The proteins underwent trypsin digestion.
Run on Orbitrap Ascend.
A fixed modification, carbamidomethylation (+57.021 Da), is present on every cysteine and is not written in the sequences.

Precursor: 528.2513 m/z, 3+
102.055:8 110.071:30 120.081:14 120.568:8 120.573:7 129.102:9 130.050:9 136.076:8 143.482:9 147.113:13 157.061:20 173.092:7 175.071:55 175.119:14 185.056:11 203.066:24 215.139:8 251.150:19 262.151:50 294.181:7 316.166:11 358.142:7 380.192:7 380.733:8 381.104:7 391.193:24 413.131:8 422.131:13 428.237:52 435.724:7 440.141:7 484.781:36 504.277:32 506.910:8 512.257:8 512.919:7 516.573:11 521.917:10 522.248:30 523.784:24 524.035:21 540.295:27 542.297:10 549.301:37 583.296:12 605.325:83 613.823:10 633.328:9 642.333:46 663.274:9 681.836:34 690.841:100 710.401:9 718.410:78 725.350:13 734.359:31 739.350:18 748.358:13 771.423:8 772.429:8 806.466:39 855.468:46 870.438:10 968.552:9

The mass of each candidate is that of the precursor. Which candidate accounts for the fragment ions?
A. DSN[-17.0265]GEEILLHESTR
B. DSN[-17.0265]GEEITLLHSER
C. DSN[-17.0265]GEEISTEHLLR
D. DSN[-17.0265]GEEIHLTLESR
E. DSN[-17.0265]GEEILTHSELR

Pick D, DSN[-17.0265]GEEIHLTLESR.

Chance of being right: 90%
Interpreted peaks: 175.119 y_1+ +R; 262.151 y_2+ +S; 391.193 y_3+ +E; 504.277 y_4+ +L; 605.325 y_5+ +T; 718.410 y_6+ +L; 855.468 y_7+ +H; 428.237 y_7++; 968.552 y_8+ +I; 484.781 y_8++; 549.301 y_9++ +E; 613.823 y_10++ +E; 642.333 y_11++ +G; 690.841 y_12++ +N[-17.0265]; 734.359 y_13++ +S; 203.066 b_2+ +DS; 540.295 y_9-H2O++; 633.328 y_11-H2O++; 681.836 y_12-H2O++; 725.350 y_13-H2O++; 185.056 b_2-H2O+; 175.071 a_2+; 522.248 parent-H2O+++; 215.139 int(LT); 251.150 int(IH); 380.192 int(EIH); 413.131 int(N[-17.0265]GEE); 102.055 imm E; 110.071 imm H